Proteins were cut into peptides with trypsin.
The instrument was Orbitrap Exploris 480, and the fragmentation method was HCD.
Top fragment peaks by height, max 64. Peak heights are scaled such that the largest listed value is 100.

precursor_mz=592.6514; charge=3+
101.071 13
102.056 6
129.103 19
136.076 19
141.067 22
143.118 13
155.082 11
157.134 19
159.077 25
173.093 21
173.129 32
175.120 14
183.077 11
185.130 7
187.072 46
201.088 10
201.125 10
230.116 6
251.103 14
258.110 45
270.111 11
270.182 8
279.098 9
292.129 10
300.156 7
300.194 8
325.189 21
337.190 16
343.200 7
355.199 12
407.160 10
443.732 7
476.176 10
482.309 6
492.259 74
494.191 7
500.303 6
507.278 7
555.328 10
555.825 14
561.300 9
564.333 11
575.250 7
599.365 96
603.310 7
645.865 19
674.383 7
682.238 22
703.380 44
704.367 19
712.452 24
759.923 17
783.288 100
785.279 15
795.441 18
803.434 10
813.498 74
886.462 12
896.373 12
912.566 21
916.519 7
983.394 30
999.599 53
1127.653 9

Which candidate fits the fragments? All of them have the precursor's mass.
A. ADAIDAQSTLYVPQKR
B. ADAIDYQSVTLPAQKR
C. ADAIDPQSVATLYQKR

ADAIDYQSVTLPAQKR, labeled B.

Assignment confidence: 0.99
Peaks accounted for:
101.071 imm Q
136.076 imm Y
157.134 int(AI-CO)
159.077 a2
173.129 int(VT-CO)
175.120 y1
185.130 int(AI)
187.072 b2
201.125 int(VT)
230.116 a3
251.103 int(DY-CO)
258.110 b3
279.098 int(DY)
292.129 int(YQ)
300.156 int(DAI)
407.160 int(DYQ)
494.191 int(DYQS)
500.303 y9++
555.328 y10-H2O++
555.825 y10-NH3++
564.333 y10++
599.365 y5
645.865 y11++
703.380 y12++
712.452 y6
759.923 y13++
795.441 y14++
813.498 y7
912.566 y8
999.599 y9
1127.653 y10